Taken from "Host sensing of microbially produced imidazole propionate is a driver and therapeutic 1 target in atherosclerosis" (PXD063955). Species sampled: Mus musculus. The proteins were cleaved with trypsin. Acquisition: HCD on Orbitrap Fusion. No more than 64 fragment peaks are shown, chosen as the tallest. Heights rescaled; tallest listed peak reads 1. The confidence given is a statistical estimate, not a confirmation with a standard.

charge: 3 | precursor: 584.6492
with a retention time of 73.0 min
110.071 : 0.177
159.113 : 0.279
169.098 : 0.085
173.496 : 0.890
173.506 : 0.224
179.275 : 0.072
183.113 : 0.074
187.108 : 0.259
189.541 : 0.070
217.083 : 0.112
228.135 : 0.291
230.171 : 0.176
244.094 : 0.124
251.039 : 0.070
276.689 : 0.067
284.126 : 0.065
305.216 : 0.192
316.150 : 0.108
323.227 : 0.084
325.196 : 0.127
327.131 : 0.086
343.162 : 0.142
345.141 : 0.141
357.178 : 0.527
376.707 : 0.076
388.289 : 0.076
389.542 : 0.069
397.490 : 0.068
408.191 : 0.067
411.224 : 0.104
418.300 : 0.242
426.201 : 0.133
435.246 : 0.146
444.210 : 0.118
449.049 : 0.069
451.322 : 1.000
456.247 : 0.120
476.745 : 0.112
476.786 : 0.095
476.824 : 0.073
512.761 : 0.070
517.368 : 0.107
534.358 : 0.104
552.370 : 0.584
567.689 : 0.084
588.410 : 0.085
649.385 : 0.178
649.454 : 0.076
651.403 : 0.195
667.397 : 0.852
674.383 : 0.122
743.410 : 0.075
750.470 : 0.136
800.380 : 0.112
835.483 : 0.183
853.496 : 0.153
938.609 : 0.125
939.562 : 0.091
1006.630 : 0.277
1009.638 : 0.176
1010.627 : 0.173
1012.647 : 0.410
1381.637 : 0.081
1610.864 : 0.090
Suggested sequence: INEVQTDVSVDTK[+304.2071], probability 99%
Modified residues: a TMTpro tag on K13
Protein's organism: Mus musculus
Neutral mass: 1750.926 Da
Marked peaks: b2 at 228.135, y2²⁺ at 276.689, intact tag at 305.216, internal-TDV at 316.150, y3-H2O²⁺ at 325.196, internal-QTD-H2O at 327.131, internal-NEV at 343.162, internal-QTD at 345.141, b3 at 357.178, internal-VQTD at 444.210, y1 at 451.322, b4 at 456.247, y6²⁺ at 476.786, y2-H2O at 534.358, y2 at 552.370, y3-H2O at 649.385, y3 at 667.397, b7 at 800.380, y5-H2O at 835.483, y5 at 853.496